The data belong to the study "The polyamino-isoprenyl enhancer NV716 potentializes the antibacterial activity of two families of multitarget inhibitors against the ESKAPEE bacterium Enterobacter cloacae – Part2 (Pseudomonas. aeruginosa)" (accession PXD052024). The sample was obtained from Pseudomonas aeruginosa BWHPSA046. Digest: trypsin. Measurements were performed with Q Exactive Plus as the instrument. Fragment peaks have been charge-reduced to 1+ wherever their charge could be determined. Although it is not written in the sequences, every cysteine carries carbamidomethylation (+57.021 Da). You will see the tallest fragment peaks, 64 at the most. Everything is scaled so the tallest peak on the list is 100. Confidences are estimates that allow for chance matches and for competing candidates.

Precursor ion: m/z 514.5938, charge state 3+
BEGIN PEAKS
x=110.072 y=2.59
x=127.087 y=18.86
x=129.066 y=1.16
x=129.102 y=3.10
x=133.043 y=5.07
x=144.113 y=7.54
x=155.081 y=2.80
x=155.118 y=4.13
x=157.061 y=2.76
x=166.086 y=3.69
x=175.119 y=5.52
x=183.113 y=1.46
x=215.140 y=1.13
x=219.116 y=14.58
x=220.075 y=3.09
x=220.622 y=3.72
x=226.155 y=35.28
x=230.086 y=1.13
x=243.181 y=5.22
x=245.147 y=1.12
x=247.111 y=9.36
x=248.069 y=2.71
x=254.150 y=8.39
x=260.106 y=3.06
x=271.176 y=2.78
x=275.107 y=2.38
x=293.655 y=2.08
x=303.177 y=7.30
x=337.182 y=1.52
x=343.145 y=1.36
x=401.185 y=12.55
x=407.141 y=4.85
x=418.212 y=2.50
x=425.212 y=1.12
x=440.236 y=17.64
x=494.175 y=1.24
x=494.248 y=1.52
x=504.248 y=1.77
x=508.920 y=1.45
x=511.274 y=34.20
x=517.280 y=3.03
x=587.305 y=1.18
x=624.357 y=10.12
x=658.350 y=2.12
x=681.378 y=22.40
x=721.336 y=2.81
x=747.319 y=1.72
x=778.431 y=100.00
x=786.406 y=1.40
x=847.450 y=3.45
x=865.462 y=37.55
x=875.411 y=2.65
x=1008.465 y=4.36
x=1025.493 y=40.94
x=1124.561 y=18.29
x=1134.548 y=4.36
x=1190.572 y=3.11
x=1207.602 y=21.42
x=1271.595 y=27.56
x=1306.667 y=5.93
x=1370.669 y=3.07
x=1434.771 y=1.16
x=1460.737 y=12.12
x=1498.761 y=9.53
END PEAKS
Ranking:
1. K[+43.0058]VM[+15.9949]VCSPGLAHQR | about even, 50%
2. [+43.0058]-KVM[+15.9949]VCSPGLAHQR | about even, 40%
Protein's organism: Pseudomonas aeruginosa
Annotation, taking the likeliest candidate:
* 110.072 = Imm-H
* 127.087 = b2-H2O++
* 133.043 = Imm-C(cam)
* 144.113 = a1
* 155.081 = internal PG
* 175.119 = y1
* 219.116 = internal VM[+15.9949]-CO
* 220.075 = internal CS-CO
* 220.622 = y3++
* 243.181 = a2
* 247.111 = internal VM[+15.9949]
* 248.069 = internal CS
* 254.150 = b2-NH3
* 260.106 = internal VC
* 271.176 = b2
* 303.177 = y2
* 401.185 = b3-NH3
* 407.141 = internal M[+15.9949]VC
* 418.212 = b3
* 440.236 = y3
* 494.175 = internal M[+15.9949]VCS
* 494.248 = y4-NH3
* 504.248 = y9-H2O++
* 508.920 = parent-NH3+++
* 511.274 = y4
* 517.280 = b4
* 624.357 = y5
* 681.378 = y6
* 747.319 = b6-NH3
* 778.431 = y7
* 847.450 = y8-H2O
* 865.462 = y8
* 1008.465 = y9-NH3
* 1025.493 = y9
* 1124.561 = y10
* 1207.602 = y11-CH4SO
* 1271.595 = y11
* 1306.667 = y12-CH4SO
* 1370.669 = y12